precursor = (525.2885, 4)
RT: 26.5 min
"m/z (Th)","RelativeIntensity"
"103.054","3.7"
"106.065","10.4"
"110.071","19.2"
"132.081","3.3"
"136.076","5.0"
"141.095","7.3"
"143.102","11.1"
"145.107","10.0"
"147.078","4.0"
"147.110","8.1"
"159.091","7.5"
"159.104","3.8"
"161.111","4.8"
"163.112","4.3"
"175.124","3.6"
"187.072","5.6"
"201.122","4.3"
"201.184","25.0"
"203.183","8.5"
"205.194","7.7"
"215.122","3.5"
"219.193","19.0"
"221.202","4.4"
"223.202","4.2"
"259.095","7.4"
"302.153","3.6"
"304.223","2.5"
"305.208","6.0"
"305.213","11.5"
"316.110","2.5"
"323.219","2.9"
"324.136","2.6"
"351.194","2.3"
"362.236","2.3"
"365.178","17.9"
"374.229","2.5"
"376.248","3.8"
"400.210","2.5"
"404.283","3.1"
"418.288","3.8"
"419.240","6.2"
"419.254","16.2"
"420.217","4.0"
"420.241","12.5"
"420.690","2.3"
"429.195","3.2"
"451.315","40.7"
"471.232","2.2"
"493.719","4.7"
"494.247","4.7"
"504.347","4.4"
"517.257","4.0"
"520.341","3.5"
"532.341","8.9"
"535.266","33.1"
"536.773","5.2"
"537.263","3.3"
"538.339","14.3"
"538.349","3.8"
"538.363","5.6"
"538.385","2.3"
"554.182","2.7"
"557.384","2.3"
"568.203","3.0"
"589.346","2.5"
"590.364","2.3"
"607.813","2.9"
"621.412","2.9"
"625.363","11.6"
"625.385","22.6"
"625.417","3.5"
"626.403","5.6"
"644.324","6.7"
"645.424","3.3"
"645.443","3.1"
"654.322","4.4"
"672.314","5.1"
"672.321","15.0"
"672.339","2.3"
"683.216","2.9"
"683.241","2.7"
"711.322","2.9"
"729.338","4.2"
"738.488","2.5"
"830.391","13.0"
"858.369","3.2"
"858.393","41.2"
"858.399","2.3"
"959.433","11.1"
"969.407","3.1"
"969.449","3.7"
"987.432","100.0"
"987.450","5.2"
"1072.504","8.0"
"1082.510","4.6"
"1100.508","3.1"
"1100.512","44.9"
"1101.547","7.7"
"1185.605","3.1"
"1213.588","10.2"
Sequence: [iTRAQ8plex]-N[Deamidated]DHGEELLFLSSK[iTRAQ8plex] 0.95
PTMs: an iTRAQ 8-plex tag on the N-terminus, deamidation on N1 and an iTRAQ 8-plex tag on K13; Molecular formula: C79[13C]14H148N22[15N]2O30; Calculated mass: 2097.1204 Da; Precursor error: +2.2 ppm; Explained intensity: 54%; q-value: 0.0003; Observed mass: 2097.125 Da; Order taken from the database: F9-L10
Labelled peaks: b6 = 987.432; b7 = 1100.512; b5 = 858.393; y1 = 451.315; b2 = 535.266; y3 = 625.385; imm. H = 110.071; b4^2 = 365.178; b3 = 672.321; a5 = 830.391; b1 = 420.241; whole tag = 305.213; a6 = 959.433; b8 = 1213.588; a3 = 644.324; internal GE = 187.072; b7-18 = 1082.510; b3-18 = 654.322; internal LS = 201.122; b4 = 729.338; b2-18 = 517.257; y2 = 538.349; y2-18 = 520.341; internal GEEL = 429.195; b6-18 = 969.407; a8 = 1185.605; b4-18 = 711.322; b5-18^2 = 420.690

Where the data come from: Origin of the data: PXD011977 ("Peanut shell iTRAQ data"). Source species: Arachis hypogaea. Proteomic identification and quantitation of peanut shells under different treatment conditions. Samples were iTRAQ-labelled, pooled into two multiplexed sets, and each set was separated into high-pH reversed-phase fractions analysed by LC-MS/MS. Conditions of this sample: run type: fraction series; material: shell; extract: high-pH reversed-phase peptide fraction; itraq channels: mixed treatment conditions. Enzymatic digestion was performed using trypsin. Acquisition instrument: TripleTOF 5600.